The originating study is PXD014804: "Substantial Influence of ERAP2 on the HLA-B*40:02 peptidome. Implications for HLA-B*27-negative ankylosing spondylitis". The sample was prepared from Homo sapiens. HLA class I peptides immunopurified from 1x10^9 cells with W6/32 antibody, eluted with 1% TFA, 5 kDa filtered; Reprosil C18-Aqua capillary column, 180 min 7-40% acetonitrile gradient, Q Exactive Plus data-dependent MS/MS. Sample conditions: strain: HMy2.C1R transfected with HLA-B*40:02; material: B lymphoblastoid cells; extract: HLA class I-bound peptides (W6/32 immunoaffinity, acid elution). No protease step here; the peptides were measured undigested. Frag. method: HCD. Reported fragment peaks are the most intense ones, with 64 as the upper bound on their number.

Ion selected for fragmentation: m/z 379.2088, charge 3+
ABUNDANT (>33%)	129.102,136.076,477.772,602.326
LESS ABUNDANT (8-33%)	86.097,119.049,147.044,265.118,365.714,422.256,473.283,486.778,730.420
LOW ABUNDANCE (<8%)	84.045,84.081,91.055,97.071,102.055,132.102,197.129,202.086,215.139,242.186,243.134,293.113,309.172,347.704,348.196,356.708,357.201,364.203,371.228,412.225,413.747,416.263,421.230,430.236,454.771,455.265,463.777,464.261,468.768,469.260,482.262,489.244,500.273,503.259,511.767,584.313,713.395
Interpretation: YELKEGRQI, 0.99
Intensity explained: 73%
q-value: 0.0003
From protein: Proteasome subunit beta type-3 (PSMB3, P49720)
Location: 74-82
Residues whose order the peaks leave open: R7-Q8
Peak annotations:
m/z 132.102: y1
m/z 416.263: y3
m/z 473.283: y4
m/z 602.326: y5
m/z 730.420: y6
m/z 365.714: y6^2+
m/z 422.256: y7^2+
m/z 486.778: y8^2+
m/z 293.113: b2
m/z 243.134: y2-NH3
m/z 584.313: y5-H2O
m/z 713.395: y6-NH3
m/z 356.708: y6-H2O^2+
m/z 357.201: y6-NH3^2+
m/z 413.747: y7-NH3^2+
m/z 477.772: y8-H2O^2+
m/z 265.118: a2
m/z 242.186: internal-LK
m/z 371.228: internal-ELK
m/z 500.273: internal-ELKE
m/z 84.045: immonium E-H2O
m/z 84.081: immonium K-NH3
m/z 86.097: immonium L/I
m/z 102.055: immonium E
m/z 136.076: immonium Y